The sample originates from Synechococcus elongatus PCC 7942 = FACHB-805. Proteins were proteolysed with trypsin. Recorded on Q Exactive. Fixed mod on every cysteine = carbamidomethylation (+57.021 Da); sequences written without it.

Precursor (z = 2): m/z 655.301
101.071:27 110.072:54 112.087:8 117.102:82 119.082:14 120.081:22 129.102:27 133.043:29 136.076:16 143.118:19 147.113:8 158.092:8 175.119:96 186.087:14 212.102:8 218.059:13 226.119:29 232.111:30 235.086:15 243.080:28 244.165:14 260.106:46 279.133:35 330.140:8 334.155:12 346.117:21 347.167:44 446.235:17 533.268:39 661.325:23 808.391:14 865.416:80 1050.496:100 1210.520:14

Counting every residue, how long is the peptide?
Length: 12 residues.

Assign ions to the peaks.
m/z 175.119: y1
m/z 347.167: y3
m/z 446.235: y4
m/z 533.268: y5
m/z 661.325: y6
m/z 808.391: y7
m/z 865.416: y8
m/z 1050.496: y10
m/z 1210.520: y11
m/z 260.106: b2
m/z 158.092: y1-NH3
m/z 330.140: y3-NH3
m/z 232.111: a2
m/z 186.087: GQ internal
m/z 218.059: CG internal
m/z 346.117: CGQ internal
m/z 101.071: Q immonium
m/z 112.087: R-NH3 immonium
m/z 120.081: F immonium
m/z 133.043: C(cam) immonium

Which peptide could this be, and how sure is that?
VCGQGFQSVGDR (99%)